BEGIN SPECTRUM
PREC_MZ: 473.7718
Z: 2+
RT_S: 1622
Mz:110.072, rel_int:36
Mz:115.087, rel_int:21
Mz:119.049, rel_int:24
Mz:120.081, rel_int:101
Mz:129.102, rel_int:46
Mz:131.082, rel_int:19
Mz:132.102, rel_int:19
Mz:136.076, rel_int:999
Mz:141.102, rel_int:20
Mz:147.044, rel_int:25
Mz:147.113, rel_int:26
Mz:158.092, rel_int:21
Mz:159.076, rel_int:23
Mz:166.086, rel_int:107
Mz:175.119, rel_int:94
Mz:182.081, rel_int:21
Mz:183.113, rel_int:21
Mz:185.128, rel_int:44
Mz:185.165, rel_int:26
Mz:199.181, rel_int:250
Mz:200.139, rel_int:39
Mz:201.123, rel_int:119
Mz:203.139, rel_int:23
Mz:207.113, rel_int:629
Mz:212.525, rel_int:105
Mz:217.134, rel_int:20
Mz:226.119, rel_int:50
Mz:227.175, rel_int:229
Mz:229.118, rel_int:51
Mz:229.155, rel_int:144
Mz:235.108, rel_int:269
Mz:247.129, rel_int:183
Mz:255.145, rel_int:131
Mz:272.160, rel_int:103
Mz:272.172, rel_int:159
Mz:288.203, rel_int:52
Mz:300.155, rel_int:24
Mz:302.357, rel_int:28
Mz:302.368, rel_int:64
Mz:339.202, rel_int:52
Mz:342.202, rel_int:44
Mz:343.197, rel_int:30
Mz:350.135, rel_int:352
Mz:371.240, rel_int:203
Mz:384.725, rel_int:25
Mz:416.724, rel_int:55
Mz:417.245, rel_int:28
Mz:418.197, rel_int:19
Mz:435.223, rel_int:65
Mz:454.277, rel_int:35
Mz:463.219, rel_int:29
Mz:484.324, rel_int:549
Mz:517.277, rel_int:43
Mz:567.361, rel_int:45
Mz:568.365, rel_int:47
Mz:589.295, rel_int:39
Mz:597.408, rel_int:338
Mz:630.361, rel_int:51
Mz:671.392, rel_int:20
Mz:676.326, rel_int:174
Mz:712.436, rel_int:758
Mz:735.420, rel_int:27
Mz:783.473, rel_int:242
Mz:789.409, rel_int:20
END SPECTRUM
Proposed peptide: YADIIVPR (confident)
Elemental formula: C44H71N11O12
Calculated monoisotopic mass: 945.5284 Da
Precursor error: +0.7 ppm
Intensity explained: 73%
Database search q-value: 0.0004
Precursor neutral mass: 945.529 Da
Identified fragments: immonium Y (136.08), y6 (712.44), a2 (207.11), y4 (484.32), b3 (350.14), y5 (597.41), b2 (235.11), internal-II-CO (199.18), y7 (783.47), internal-II (227.18), y3 (371.24), y2 (272.17), y2-NH3 (255.15), internal-DI-CO (201.12), y1 (175.12), a4 (435.22), internal-DI (229.12), internal-DII (342.20), b4 (463.22), internal-ADI (300.16), y1-NH3 (158.09)

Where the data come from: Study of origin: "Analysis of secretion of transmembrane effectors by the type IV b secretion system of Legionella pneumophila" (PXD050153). organism=Legionella pneumophila. Peptides were produced with trypsin as the protease. For these measurements the instrument was Q Exactive and fragmentation was done by HCD.